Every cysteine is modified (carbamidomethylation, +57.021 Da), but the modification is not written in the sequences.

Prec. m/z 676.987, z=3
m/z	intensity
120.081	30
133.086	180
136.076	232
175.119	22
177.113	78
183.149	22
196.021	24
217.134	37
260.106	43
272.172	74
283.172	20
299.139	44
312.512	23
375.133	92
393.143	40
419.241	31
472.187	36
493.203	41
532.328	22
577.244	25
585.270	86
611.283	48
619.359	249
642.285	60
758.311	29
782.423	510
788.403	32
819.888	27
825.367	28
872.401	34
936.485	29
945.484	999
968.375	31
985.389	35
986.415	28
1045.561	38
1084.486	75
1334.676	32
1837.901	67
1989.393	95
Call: VCDPLGDNNVYYSLFPR, 99%
Modified residues: only the fixed ones; Calculated mass: 2027.9411 Da; Matched intensity: 72%; Bonds covered: 12 of 16; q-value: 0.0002; Source protein: Nicastrin (LOC113492661, A0A7E5VCS3); Residues: 231-247; Protein's organism: Trichoplusia ni; Order taken from the database: V1-C2, D7-V10
Ion assignments:
m/z 120.081: imm F
m/z 136.076: imm Y
m/z 175.119: y1
m/z 260.106: b2
m/z 272.172: y2
m/z 375.133: b3
m/z 419.241: y3
m/z 472.187: b4
m/z 532.328: y4
m/z 585.270: b5
m/z 611.283: int(PLGDNN)
m/z 619.359: y5
m/z 642.285: b6
m/z 782.423: y6
m/z 945.484: y7
m/z 968.375: b9-NH3
m/z 1084.486: b10

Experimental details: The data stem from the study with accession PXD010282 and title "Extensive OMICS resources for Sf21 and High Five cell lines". Species listed for the study: Spodoptera frugiperda and Trichoplusia ni. Digestion: trypsin. Processing: isotope clusters collapsed and converted to charge 1; other peaks left as measured.